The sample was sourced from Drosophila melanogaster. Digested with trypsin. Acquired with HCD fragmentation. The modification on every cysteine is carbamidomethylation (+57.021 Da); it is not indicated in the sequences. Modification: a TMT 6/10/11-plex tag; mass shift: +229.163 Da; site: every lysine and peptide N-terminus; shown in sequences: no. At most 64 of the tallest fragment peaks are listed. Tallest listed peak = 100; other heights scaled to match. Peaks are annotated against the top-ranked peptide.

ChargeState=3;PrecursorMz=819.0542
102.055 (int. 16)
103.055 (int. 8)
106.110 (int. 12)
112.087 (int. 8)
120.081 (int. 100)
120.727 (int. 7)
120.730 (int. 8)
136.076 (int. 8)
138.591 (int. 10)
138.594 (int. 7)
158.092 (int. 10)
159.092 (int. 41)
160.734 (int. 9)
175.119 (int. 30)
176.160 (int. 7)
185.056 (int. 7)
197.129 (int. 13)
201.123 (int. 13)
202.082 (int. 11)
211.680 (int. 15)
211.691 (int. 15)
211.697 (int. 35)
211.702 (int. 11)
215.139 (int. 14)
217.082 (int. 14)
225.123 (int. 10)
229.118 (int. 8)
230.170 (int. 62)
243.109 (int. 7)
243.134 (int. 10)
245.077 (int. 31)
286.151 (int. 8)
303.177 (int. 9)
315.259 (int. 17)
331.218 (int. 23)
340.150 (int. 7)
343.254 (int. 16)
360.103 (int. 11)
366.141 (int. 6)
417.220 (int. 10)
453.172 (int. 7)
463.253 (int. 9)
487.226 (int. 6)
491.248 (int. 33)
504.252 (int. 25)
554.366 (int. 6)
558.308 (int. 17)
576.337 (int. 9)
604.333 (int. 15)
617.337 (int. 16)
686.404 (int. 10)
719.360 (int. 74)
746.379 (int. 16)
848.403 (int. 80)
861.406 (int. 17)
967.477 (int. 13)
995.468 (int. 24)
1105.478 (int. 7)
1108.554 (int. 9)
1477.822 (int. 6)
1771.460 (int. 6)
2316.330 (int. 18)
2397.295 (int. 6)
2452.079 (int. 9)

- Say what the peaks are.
  y1 +R 175.119 | y2 +Q 303.177 | y3 +N 417.220 | y4 +S 504.252 | y5 +I 617.337 | y6 +E 746.379 | y7 +D 861.406 | y9 +DE 1105.478 | b1 +T 331.218 | b2 +C 491.248 | b3 +L 604.333 | b4 +D 719.360 | b5 +E 848.403 | b6 +F 995.468 | b7 +L 1108.554 | y1-NH3 158.092 | y2-NH3 286.151 | y4-NH3 487.226 | a2 463.253 | a3 576.337 | a6 967.477 | internal IS 201.123 | internal SN 202.082 | internal LE-CO 215.139 | internal DE-CO 217.082 | internal LE-H2O 225.123 | internal LD 229.118 | internal NQ 243.109 | internal LE 243.134 | internal DE 245.077 | internal DED 360.103 | E immonium 102.055 | R-NH3 immonium 112.087 | F immonium 120.081 | cleaved tag 230.170

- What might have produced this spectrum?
  TCLDEFLELDEDEISNQR
Reliability: 0.99

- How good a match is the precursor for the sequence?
  Theoretical m/z = 819.0547, thus error = -0.6 ppm.

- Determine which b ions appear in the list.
  b1, b2, b3, b4, b5, b6 and b7.